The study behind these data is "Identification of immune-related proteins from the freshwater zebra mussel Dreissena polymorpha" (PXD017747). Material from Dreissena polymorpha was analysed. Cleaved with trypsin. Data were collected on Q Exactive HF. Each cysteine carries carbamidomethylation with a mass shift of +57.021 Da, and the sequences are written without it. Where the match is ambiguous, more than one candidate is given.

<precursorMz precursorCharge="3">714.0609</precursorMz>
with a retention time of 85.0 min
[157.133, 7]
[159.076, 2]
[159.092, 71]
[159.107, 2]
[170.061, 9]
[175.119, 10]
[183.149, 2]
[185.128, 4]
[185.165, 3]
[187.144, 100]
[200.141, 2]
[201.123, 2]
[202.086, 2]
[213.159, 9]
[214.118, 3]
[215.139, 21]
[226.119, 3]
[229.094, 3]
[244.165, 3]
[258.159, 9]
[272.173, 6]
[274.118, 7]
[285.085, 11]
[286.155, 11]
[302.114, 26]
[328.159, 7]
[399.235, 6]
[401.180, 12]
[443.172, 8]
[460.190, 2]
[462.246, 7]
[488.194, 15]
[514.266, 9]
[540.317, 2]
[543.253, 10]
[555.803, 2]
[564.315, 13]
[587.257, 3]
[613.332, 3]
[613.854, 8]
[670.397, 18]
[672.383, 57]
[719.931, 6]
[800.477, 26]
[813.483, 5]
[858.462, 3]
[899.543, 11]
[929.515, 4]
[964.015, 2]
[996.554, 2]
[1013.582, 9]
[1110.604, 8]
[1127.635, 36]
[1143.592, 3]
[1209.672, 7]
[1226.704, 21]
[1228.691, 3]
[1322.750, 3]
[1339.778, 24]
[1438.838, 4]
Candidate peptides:
#1 TIWDWVLVNNVKPIWTR - confident, 99%
Chemical formula: C103H154N26O24
Calculated mass: 2139.1629 Da
Intensity explained: 84%
Bonds covered: 11 of 16
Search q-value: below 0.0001
Protein: Histidine kinase/HSP90-like ATPase domain-containing protein (DPMN_005153, A0A9D4MS56)
Location: 331-347
Annotation:
- y1 +R, 175.119
- y3 +WT, 462.246
- y5 +PI, 672.383
- y6 +K, 800.477
- y7 +V, 899.543
- y8 +N, 1013.582
- y9 +N, 1127.635
- y9^2, 564.315
- y10 +V, 1226.704
- y10^2, 613.854
- y11 +L, 1339.778
- y11^2, 670.397
- y12 +V, 1438.838
- y12^2, 719.931
- b2 +TI, 215.139
- y2-18, 258.159
- y8-17, 996.554
- y9-17, 1110.604
- y9-17^2, 555.803
- y10-17, 1209.672
- y11-17, 1322.750
- a2, 187.144
- VL-28 internal, 185.165
- VL internal, 213.159
- VN internal, 214.118
- NN internal, 229.094
- WD-28 internal, 274.118
- WV internal, 286.155
- WD internal, 302.114
- VNN internal, 328.159
- DWV internal, 401.180
- WDW internal, 488.194
- DWVL internal, 514.266
- WDWV internal, 587.257
- imm W, 159.092